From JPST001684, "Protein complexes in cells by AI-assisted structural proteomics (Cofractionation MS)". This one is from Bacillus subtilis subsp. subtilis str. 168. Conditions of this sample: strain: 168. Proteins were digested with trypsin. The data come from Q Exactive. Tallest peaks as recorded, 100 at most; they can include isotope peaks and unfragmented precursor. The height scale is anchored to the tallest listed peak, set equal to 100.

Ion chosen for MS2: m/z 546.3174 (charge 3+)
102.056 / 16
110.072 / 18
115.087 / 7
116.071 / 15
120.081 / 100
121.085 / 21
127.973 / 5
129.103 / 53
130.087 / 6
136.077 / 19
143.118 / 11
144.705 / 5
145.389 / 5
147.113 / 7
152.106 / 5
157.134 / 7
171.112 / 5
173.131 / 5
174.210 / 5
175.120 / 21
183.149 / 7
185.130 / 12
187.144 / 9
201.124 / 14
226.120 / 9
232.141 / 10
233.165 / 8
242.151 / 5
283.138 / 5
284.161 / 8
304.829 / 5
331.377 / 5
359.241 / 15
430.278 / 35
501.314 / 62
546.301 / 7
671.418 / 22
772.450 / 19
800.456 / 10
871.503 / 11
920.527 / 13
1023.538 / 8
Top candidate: IKEPNALAEGIAAALR
Confidence: 99%
Elemental formula: C72H125N21O22 | Mass error: -0.3 ppm | Share of listed intensity explained: 33% | Backbone bonds with an ion: 8 of 15 | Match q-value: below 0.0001 | Species: Bacillus subtilis | Observed mass: 1635.930 Da | Order not fixed by the main ion series: I1-L7, A14-L15
Assignments:
501.31 → y5
430.28 → y4
671.42 → y7
175.12 → y1
102.06 → imm E
359.24 → y3
871.50 → y9
800.46 → y8
1023.54 → b10
283.14 → int(PNA)
242.15 → int(GIA)